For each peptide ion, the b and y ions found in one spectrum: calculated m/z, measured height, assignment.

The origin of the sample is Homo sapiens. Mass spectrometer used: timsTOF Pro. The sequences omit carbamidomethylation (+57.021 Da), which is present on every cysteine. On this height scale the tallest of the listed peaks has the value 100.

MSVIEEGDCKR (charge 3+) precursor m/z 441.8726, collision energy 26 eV
(303.214) 21 "y2+"
(318.148) 48 "b3+"
(463.245) 68 "y3+"
(503.735) 86 "y8++"
(578.271) 13 "y4+"
(596.785) 59 "y10++"
(635.293) 100 "y5+"
(764.336) 70 "y6+"
(893.378) 73 "y7+"
(1006.462) 22 "y8+"

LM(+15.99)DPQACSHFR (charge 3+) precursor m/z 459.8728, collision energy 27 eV
(322.187) 48 "y2+"
(376.154) 60 "b3+"
(459.246) 36 "y3+"
(501.732) 37 "y8++"
(546.278) 38 "y4+"
(706.309) 58 "y5+"
(777.346) 100 "y6+"
(905.405) 43 "y7+"
(1002.457) 42 "y8+"
(1117.484) 26 "y9+"

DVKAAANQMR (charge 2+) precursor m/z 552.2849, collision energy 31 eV
(343.198) 36 "b3+"
(485.272) 39 "b5+"
(619.298) 100 "y5+"
(690.335) 74 "y6+"
(761.372) 48 "y7+"
(889.467) 27 "y8+"

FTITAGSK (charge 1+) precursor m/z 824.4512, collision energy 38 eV
(249.123) 61 "b2+"
(362.203) 61 "y4+"
(362.207) 100 "b3+"
(463.251) 23 "y5+"
(463.255) 85 "b4+"
(576.335) 53 "y6+"

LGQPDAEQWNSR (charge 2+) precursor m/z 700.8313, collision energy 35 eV
(299.171) 70 "b3+"
(376.194) 50 "y3+"
(562.273) 48 "y4+"
(690.332) 100 "y5+"
(890.411) 72 "y7+"
(1102.491) 78 "y9+"

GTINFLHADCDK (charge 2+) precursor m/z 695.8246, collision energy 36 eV
(386.203) 20 "b4+"
(422.170) 30 "y3+"
(533.272) 37 "b5+"
(537.197) 54 "y4+"
(608.234) 41 "y5+"
(646.356) 19 "b6+"
(745.293) 48 "y6+"
(783.415) 15 "b7+"
(854.452) 21 "b8+"
(858.377) 100 "y7+"
(969.479) 15 "b9+"
(1005.446) 50 "y8+"
(1119.489) 51 "y9+"
(1129.510) 20 "b10+"
(1232.573) 10 "y10+"
(1244.536) 11 "b11+"

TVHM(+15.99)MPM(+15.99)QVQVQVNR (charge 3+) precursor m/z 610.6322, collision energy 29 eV
(338.182) 52 "b3+"
(388.230) 37 "y3+"
(421.746) 34 "y7++"
(430.677) 34 "b7++"
(494.706) 100 "b8++"
(516.289) 22 "y4+"
(544.240) 37 "b9++"
(615.357) 50 "y5+"
(616.258) 25 "b5+"
(673.339) 31 "y11++"
(743.416) 26 "y6+"
(842.484) 29 "y7+"
(860.346) 13 "b7+"
(970.543) 31 "y8+"
(988.405) 12 "b8+"
(1087.473) 13 "b9+"
(1215.532) 15 "b10+"

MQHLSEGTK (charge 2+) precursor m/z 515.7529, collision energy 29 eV
(260.106) 71 "b2+"
(397.165) 100 "b3+"
(521.257) 30 "y5+"
(634.341) 44 "y6+"
(771.400) 33 "y7+"

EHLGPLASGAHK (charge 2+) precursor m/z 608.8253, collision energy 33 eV
(267.109) 66 "b2+"
(380.193) 43 "b3+"
(412.230) 91 "y4+"
(437.214) 41 "b4+"
(499.262) 60 "y5+"
(570.299) 100 "y6+"
(780.436) 52 "y8+"
(837.458) 99 "y9+"
(862.442) 71 "b9+"
(933.479) 48 "b10+"
(950.542) 48 "y10+"